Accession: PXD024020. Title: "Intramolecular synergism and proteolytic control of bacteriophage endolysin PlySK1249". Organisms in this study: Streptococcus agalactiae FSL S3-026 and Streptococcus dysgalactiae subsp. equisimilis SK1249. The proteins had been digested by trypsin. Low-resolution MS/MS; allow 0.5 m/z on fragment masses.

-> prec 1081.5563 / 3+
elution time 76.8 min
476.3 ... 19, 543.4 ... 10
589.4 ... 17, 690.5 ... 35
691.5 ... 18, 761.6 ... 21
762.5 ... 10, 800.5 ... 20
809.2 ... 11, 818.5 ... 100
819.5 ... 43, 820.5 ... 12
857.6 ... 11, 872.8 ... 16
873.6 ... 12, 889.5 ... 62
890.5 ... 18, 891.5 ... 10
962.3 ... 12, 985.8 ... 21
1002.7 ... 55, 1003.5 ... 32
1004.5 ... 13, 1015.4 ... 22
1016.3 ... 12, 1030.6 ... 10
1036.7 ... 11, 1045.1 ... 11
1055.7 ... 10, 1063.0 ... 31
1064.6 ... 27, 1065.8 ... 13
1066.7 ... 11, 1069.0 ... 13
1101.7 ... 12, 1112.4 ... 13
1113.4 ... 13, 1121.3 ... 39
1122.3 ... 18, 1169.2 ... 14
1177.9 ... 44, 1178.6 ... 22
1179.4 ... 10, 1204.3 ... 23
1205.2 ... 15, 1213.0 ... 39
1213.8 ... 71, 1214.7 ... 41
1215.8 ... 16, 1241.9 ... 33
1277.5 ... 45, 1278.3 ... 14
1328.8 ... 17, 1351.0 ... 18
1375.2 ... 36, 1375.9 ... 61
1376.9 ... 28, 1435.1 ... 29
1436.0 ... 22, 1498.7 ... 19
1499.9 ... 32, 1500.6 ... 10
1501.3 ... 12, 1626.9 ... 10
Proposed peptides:
1. LDISNPGFDAALNAVQSGQADGVIAGATITEAR: 90%
Modified residues: none
Formula: C138H224N40O50
Calculated monoisotopic mass: 3241.6215 Da
Mass error: +7.9 ppm
Matched intensity: 56%
Bonds covered: 16 of 32
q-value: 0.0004
Neutral mass: 3241.647 Da
Order not shown by the fragments: L1-N5, P6-A10, A11-L12, A14-V15, G18-A20, D21-G22, T30-R33
Marked peaks: 476.3 is y(4) | 589.4 is y(5) +I | 690.5 is y(6) +T | 761.6 is y(7) +A | 818.5 is y(8) +G | 889.5 is y(9) +A | 1002.7 is y(10) +I | 1101.7 is y(11) +V | 809.2 is y(17)++ | 1015.4 is y(21)++ | 1351.0 is y(28)++ | 543.4 is b(5) | 1030.6 is b(10) | 1328.8 is b(13) +ALN | 1498.7 is b(15) +AV | 1626.9 is b(16) +Q | 857.6 is b(17)++ +S | 985.8 is b(20)++ +GQA | 1121.3 is b(23)++ +DGV | 1177.9 is b(24)++ +I | 1213.0 is b(25)++ +A | 1241.9 is b(26)++ +G | 1277.5 is b(27)++ +A | 1204.3 is b(25)-H2O++ | 1375.2 is b(29)-H2O++ | 691.5 is y(6) 13C | 762.5 is y(7) 13C | 819.5 is y(8) 13C | 890.5 is y(9) 13C | 1003.5 is y(10) 13C